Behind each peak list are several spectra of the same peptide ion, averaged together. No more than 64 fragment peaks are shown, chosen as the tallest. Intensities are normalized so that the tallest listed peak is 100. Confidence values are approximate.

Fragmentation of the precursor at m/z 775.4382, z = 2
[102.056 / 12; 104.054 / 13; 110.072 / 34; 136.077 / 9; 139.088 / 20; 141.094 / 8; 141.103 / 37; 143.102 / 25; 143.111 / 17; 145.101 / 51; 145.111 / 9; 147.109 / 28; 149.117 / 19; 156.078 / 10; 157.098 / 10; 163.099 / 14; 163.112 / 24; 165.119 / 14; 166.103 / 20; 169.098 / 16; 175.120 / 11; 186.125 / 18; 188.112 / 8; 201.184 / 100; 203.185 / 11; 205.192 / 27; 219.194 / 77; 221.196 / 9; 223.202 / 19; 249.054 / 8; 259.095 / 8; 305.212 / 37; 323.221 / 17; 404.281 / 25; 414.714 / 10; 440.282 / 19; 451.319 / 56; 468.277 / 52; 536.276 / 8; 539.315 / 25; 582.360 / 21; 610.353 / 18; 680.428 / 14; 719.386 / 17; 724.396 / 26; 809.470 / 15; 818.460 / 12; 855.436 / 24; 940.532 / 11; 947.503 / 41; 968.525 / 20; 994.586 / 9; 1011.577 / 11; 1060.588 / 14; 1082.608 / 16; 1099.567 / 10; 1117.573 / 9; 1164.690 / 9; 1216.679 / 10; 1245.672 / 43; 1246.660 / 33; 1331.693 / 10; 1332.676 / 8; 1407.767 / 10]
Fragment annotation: [(451.319, "y1"), (582.360, "y2"), (940.532, "y5"), (1011.577, "y6"), (1082.608, "y7"), (468.277, "b1"), (539.315, "b2"), (610.353, "b3"), (724.396, "b4"), (855.436, "b5"), (968.525, "b6"), (1099.567, "b7"), (809.470, "y4-NH3"), (440.282, "a1"), (104.054, "imm M"), (136.077, "imm Y"), (305.212, "tag ion")]
Call: (itraq8)-YAANMLMK(itraq8) (confidence 0.99)
Calculated mass: 1548.8618 Da
Organism: Escherichia coli

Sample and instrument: The sample under study is from Escherichia coli. MS2 fragmentation method: HCD.